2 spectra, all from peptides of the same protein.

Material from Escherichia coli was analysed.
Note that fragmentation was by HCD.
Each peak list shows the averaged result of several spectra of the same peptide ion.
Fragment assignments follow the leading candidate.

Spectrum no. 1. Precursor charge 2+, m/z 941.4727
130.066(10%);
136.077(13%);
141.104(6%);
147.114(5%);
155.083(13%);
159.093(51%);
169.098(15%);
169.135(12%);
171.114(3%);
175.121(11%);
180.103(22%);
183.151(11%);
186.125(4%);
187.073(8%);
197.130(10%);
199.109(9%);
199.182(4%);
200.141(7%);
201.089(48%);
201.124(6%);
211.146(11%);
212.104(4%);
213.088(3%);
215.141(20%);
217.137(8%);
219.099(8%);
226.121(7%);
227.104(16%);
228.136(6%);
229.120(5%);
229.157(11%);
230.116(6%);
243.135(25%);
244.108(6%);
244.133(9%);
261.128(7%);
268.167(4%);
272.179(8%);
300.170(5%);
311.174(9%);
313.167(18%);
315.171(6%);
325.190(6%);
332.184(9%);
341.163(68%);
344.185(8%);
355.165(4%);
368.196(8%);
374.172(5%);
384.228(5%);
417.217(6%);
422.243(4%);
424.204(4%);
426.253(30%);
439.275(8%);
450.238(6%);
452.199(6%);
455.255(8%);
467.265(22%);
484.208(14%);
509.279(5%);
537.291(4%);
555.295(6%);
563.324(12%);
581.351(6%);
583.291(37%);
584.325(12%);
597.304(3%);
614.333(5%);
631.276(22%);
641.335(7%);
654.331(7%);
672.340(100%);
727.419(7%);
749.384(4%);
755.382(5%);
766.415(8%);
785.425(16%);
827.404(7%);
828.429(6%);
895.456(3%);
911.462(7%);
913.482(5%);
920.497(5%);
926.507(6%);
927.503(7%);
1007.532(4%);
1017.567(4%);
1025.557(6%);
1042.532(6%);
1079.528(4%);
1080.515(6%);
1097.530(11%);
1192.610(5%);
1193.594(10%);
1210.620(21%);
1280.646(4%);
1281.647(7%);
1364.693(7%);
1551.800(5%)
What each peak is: y2 at 219.099 | y3 at 332.184 | y6 at 672.340 | y7 at 785.425 | b2 at 187.073 | b4 at 355.165 | b5 at 484.208 | b6 at 631.276 | b8 at 827.404 | b11 at 1097.530 | b12 at 1210.620 | b14 at 1364.693 | y2-H2O at 201.089 | y6-H2O at 654.331 | b11-H2O at 1079.528 | b11-NH3 at 1080.515 | b12-H2O at 1192.610 | b12-NH3 at 1193.594 | int IPG at 268.167 | int PVN at 311.174 | int PGW at 341.163 | int PVNG at 368.196 | int EFP at 374.172 | int NGVI at 384.228 | int PVNGV at 467.265 | int PGWIE at 583.291 | int PAEFPV at 641.335 | W immonium at 159.093
Rank 1: GEPAEFPVNGVIPGWIEA
Conf.: 99%
Competing matches: none found

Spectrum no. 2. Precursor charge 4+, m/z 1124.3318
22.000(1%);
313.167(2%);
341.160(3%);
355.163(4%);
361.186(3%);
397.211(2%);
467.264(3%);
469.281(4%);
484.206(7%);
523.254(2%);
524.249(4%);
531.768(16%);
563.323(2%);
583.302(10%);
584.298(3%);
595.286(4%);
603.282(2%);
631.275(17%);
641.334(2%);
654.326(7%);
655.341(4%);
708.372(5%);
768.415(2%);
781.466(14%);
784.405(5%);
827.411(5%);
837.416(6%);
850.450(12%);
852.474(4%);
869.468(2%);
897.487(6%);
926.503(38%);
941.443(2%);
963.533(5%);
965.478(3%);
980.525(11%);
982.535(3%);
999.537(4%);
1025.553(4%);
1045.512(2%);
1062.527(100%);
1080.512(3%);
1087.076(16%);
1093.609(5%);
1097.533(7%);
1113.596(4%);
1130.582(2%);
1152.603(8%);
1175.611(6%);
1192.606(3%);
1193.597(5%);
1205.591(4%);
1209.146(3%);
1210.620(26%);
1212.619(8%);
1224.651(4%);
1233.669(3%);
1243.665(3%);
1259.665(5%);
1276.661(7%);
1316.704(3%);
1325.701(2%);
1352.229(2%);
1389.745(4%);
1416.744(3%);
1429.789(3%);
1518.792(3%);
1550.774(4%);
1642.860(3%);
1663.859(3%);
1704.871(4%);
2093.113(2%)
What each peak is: y3 at 361.186 | y4 at 524.249 | y5 at 595.286 | y6 at 708.372 | y7 at 837.416 | y8 at 965.478 | y9 at 1062.527 | y9++ at 531.768 | y10 at 1175.611 | y11 at 1276.661 | y12 at 1389.745 | y13 at 1518.792 | y14 at 1704.871 | y19++ at 1087.076 | y20++ at 1152.603 | y21++ at 1209.146 | y22++ at 1259.665 | y29++ at 1642.860 | b4 at 355.163 | b5 at 484.206 | b6 at 631.275 | b9 at 941.443 | b11 at 1097.533 | b12 at 1210.620 | b15 at 1550.774 | b16 at 1663.859 | y9-NH3++ at 523.254 | b11-NH3 at 1080.512 | b12-H2O at 1192.606 | b12-NH3 at 1193.597 | a6 at 603.282 | int PGW at 341.160 | int PVNGV at 467.264 | int PVGSK at 469.281 | int PAEFPV at 641.334 | int PGWIEA at 654.326 | int PGWIEA 13C at 655.341
Rank 1: GEPAEFPVNGVIPGWIEALTLMPVGSKWELTIPQELAYGER
Conf.: 99%
Competing matches: none found

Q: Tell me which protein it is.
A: FKBP-type 22 kDa peptidyl-prolyl cis-trans isomerase (fklB, P0A9L3).

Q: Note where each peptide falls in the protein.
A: GEPAEFPVNGVIPGWIEA (144-161), GEPAEFPVNGVIPGWIEALTLMPVGSKWELTIPQELAYGER (144-184).

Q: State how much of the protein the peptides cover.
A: 20% of the protein: 41 of 206 residues.